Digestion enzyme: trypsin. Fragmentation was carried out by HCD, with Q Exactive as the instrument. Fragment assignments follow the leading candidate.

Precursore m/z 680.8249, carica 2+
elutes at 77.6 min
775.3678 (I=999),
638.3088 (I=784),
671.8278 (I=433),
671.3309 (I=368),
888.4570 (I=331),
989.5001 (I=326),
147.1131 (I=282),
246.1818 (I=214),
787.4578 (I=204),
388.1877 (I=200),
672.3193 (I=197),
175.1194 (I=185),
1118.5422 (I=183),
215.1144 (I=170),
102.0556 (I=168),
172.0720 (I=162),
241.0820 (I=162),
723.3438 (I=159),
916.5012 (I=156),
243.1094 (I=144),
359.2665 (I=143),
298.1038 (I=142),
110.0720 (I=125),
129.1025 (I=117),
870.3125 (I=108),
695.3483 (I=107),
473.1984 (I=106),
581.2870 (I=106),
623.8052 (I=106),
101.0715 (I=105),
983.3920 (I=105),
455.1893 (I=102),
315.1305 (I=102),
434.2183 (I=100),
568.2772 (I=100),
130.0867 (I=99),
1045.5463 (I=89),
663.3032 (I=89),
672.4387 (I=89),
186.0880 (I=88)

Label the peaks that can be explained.
101.0715: imm Q, 102.0556: imm E, 110.0720: imm H, 172.0720: b3, 175.1194: y1, 186.0880: int(GGA), 215.1144: a4, 243.1094: b4, 315.1305: int(GGAE), 388.1877: y6^2, 434.2183: y3, 455.1893: b6-18, 473.1984: b6, 568.2772: b7-18, 581.2870: y4, 623.8052: y11^2, 638.3088: y5, 672.3193: parent-17^2, 695.3483: a8, 723.3438: b8, 775.3678: y6, 888.4570: y7, 989.5001: y8, 1118.5422: y9

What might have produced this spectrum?
* GGGAETLHGFMQR (0.99)

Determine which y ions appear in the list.
y1, y3, y4, y5, y6, y7, y8, y9 and y11.